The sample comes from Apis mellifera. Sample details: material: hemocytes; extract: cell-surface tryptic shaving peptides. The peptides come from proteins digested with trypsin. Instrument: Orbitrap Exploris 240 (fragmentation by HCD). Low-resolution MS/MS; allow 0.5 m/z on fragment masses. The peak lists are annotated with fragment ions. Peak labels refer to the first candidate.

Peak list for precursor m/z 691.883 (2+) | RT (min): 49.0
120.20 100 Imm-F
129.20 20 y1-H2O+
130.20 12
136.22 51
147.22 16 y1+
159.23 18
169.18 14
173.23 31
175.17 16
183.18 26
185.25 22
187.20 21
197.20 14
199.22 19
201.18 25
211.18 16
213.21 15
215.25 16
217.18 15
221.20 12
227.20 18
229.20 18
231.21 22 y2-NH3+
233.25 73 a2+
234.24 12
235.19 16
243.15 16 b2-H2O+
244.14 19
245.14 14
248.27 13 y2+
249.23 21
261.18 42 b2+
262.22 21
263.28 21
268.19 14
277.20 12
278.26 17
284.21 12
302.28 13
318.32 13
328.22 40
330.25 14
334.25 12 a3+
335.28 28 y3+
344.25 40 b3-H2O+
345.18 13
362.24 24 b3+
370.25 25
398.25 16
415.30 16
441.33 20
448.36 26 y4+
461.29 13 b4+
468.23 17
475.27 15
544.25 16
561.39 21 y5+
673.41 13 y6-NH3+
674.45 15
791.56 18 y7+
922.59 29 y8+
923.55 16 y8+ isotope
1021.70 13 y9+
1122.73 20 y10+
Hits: {"IFTVMTELLSTK": 0.99}
Mods: none
Matched intensity: 42%
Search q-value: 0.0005
From protein: proline--tRNA ligase (726436, A0A7M7GN74)
Residues: 308-319
Taxon: Apis mellifera
Order not fixed by the main ion series: I1-F2, T6-E7